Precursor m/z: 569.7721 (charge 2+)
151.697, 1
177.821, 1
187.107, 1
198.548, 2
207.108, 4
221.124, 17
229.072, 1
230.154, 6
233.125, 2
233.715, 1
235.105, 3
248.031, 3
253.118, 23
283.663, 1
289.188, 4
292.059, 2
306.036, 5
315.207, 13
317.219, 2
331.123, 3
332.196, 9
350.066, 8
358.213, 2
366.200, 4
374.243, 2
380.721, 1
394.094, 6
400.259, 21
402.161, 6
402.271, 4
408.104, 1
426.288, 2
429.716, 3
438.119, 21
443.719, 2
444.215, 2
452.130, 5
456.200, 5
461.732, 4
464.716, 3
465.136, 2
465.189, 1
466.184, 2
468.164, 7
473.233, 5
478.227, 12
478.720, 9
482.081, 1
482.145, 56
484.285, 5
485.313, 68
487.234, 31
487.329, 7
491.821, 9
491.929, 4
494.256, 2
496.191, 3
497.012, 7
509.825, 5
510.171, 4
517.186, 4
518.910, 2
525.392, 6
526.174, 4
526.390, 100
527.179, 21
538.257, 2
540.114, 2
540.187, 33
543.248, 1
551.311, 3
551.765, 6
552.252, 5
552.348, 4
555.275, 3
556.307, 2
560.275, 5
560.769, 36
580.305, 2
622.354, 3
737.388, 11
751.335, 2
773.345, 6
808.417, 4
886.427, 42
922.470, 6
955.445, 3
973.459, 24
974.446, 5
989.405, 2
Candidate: DTNADKQLSF
Reliability: 0.99
Other possibilities: n/a
Modified residues: none
Chemical formula: C48H75N13O19
Monoisotopic mass: 1137.5302 Da
Bond coverage: 8 of 9
Taxon: Homo sapiens
Marked peaks:
y2: 253.118
y3: 366.200
y4: 494.256
y5: 622.354
y6: 737.388
y7: 808.417
y8: 922.470
y8(2+): 461.732
b3: 331.123
b4: 402.161
b5: 517.186
b7: 773.345
b8: 886.427
b8(2+): 443.719
b9: 973.459
b9(2+): 487.234
y2-18: 235.105
b9-18: 955.445
b9-18(2+): 478.227
b9-17(2+): 478.720
parent-18(2+): 560.769

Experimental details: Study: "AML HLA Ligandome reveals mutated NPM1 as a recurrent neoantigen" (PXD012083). Species sampled: Homo sapiens. The sample: material: peripheral blood mononuclear cells; clinical group: acute myeloid leukemia; extract: HLA-bound peptides (immunoprecipitation). The samples were not digested with a protease. Frag. method: CID.